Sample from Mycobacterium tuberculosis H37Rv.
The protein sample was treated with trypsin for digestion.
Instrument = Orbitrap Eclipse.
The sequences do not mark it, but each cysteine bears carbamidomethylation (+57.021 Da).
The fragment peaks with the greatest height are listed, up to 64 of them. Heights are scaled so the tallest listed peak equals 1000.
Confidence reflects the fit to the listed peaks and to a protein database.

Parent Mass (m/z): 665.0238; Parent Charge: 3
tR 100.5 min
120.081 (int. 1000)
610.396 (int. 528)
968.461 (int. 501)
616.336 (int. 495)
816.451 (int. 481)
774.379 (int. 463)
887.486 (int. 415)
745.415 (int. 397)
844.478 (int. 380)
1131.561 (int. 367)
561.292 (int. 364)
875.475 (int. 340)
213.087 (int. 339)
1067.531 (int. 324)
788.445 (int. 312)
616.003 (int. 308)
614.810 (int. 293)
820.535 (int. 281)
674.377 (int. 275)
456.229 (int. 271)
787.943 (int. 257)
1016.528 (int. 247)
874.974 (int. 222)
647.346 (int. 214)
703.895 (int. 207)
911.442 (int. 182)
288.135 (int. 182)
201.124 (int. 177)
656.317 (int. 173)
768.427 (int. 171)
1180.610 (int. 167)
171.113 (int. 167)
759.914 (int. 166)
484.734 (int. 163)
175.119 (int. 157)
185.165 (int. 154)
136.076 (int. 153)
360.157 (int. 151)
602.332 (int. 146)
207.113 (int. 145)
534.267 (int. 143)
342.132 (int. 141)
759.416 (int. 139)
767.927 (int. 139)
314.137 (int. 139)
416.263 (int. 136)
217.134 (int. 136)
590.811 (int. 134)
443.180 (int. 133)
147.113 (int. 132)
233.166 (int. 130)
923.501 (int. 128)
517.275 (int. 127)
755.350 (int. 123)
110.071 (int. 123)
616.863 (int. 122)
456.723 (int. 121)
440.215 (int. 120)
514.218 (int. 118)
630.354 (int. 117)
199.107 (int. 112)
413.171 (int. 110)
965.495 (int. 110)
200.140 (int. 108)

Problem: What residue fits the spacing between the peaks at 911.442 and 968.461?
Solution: Gap: 57.019 | Match: glycine (G) | Residue mass: 57.021

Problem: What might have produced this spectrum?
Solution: FPDVQLLIVGHGDADQLR
Match confidence: near certain, 99%

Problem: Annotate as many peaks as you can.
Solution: 110.07 -> H immonium | 120.08 -> F immonium | 175.12 -> y1 | 217.13 -> a2 | 360.16 -> b3 | 416.26 -> y3 | 440.22 -> int PDVQ | 484.73 -> y9++ | 534.27 -> y10++ | 590.81 -> y11++ | 602.33 -> y5 | 616.00 -> y17+++ | 616.34 -> y17+++ isotope | 630.35 -> b12-NH3++ | 647.35 -> y12++ | 703.90 -> y13++ | 759.42 -> y14-NH3++ | 759.91 -> y14-NH3++ isotope | 767.93 -> y14++ | 768.43 -> y14++ isotope | 774.38 -> y7 | 874.97 -> y16++ | 875.48 -> y16++ isotope | 911.44 -> y8 | 923.50 -> y17++ | 968.46 -> y9 | 1067.53 -> y10 | 1180.61 -> y11